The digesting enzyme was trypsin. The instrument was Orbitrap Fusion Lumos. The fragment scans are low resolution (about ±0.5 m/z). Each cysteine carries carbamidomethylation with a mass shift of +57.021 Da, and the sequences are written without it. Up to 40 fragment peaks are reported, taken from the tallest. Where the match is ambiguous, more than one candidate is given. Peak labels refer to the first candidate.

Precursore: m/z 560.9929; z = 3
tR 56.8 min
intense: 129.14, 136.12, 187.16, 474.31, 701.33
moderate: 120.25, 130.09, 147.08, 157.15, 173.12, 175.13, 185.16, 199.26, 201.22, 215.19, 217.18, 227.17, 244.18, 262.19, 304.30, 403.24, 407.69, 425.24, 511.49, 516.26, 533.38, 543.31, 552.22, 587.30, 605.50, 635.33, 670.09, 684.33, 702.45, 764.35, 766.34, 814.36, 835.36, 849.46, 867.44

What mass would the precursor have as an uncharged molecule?
A neutral mass of 1679.957 Da follows from (m/z − 1.00728) × 3.

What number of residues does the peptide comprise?
The peptide has 16 residues.

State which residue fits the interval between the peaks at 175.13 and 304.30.
The distance between the peaks is 129.17, which fits the residue mass of glutamate (E), 129.04.

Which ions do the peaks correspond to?
175.13 (y1) | 304.30 (y2) | 403.24 (y3) | 474.31 (y4) | 587.30 (y5) | 701.33 (y6) | 814.36 (y7) | 670.09 (y13++) | 215.19 (b2) | 511.49 (b5) | 766.34 (b8) | 867.44 (b9) | 157.15 (y1-H2O) | 684.33 (y6-NH3) | 849.46 (b9-H2O) | 425.24 (b9-H2O++) | 187.16 (a2) | 702.45 (y6 isotope)

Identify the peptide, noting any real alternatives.
TLKPAPTGTINLAVER [secure]